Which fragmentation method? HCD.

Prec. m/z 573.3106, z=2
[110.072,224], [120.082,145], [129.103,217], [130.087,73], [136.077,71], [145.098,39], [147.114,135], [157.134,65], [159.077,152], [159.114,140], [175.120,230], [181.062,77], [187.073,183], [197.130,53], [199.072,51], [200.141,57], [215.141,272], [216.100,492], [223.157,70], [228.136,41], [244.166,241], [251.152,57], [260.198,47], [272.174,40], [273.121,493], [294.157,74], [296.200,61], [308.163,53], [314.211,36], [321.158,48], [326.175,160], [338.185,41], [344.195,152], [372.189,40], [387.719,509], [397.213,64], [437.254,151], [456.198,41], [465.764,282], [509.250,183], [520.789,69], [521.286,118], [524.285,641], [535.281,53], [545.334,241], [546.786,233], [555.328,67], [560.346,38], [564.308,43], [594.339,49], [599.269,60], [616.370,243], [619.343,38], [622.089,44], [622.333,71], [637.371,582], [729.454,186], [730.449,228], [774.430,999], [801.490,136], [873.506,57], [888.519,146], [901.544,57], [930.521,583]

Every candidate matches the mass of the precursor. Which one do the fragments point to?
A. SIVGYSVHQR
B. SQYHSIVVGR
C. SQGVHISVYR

The answer is C. Matched b and y ions stand at 1 for A, 4 for B and 15 for C.

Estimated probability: 0.99
Assigned peaks: 175.120 y1+ | 338.185 y2+ | 437.254 y3+ | 524.285 y4+ | 637.371 y5+ | 774.430 y6+ | 387.719 y6++ | 873.506 y7+ | 930.521 y8+ | 465.764 y8++ | 216.100 b2+ | 273.121 b3+ | 372.189 b4+ | 509.250 b5+ | 622.333 b6+ | 321.158 y2-NH3+ | 520.789 y9-H2O++ | 521.286 y9-NH3++ | 199.072 b2-NH3+ | 344.195 a4+ | 594.339 a6+ | 564.308 precursor-H2O++ | 223.157 int. HI-CO | 251.152 int. HI | 294.157 int. GVH | 110.072 imm H | 136.077 imm Y